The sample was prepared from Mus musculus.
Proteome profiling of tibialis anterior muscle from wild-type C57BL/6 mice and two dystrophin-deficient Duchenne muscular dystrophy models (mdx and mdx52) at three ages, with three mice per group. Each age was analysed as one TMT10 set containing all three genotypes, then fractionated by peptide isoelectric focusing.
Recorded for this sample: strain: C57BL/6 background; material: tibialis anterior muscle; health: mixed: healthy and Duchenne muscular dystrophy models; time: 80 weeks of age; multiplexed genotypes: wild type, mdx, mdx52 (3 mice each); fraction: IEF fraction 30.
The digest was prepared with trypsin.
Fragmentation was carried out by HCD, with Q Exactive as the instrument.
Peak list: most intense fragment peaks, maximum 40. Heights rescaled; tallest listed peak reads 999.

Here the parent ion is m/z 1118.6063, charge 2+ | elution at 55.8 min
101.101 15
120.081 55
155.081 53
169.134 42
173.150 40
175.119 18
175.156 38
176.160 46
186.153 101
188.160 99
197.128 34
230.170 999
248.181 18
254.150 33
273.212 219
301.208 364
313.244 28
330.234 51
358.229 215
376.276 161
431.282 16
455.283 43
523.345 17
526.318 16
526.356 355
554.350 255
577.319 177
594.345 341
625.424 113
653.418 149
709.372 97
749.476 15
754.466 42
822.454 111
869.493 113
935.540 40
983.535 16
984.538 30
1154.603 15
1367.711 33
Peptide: (+229.16)-AGPVVTDNGNFILDW(+31.99)K(+229.16)
ID confidence: very likely
Calculated mass: 2235.1941 Da
Intensity explained: 89%
Backbone bonds with an ion: 14 of 15
Organism: Mus musculus
Neutral mass: 2235.198 Da
Ions assigned: {"230.17": "cleaved tag", "301.21": "b1+", "526.36": "a4+", "594.35": "y2+", "554.35": "b4+", "273.21": "a1+", "358.23": "b2+", "577.32": "y2-NH3+", "376.28": "y1+", "653.42": "b5+", "869.49": "b7+", "625.42": "a5+", "822.45": "y4+", "709.37": "y3+", "120.08": "F immonium", "155.08": "int. GP", "330.23": "a2+", "455.28": "b3+", "169.13": "int. PV-CO", "754.47": "b6+", "935.54": "y5+", "197.13": "int. PV", "254.15": "int. GPV", "1367.71": "y9+", "983.54": "b8+", "1154.60": "b10+"}